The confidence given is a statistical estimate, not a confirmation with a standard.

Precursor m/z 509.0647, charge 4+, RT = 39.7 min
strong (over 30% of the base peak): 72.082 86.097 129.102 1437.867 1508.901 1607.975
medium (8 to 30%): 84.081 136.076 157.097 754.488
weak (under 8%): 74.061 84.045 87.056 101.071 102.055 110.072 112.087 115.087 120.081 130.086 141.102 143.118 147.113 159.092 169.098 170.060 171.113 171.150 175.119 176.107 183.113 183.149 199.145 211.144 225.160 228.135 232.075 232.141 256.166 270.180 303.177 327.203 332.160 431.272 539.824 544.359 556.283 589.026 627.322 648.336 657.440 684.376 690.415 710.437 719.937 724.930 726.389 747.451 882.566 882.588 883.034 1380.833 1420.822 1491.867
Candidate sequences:
- GVIGVVAGGGRIDKPLLKAGR: confident
PTMs: none; Molecular formula: C90H161N29O24; Theoretical neutral mass: 2032.2269 Da; Bond coverage: 15 of 20; Species: Candida albicans
Peaks accounted for: 72.082 V immonium | 84.081 K-NH3 immonium | 86.097 L/I immonium | 112.087 R-NH3 immonium | 129.102 a2 | 143.118 IG-CO internal | 157.097 b2 | 171.113 IG internal | 171.150 VV-CO internal | 175.119 y1 | 183.149 PL-CO internal | 199.145 VV internal | 211.144 PL internal | 228.135 VAG internal | 232.141 y2 | 256.166 GVV internal | 270.180 b3 | 303.177 y3 | 327.203 b4 | 431.272 y4 | 544.359 y5 | 657.440 y6 | 710.437 y14-H2O(2+) | 754.488 y7 | 882.588 y8 | 1380.833 y13 | 1420.822 y14-NH3 | 1437.867 y14 | 1491.867 y15-NH3 | 1508.901 y15 | 1607.975 y16

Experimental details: Sample species: Candida albicans. Sample details: strain: T0; genotype: wild type; material: cells; medium: YPD; time: exponential phase (OD 1.0-1.5). enzyme=trypsin. MS used: Q Exactive.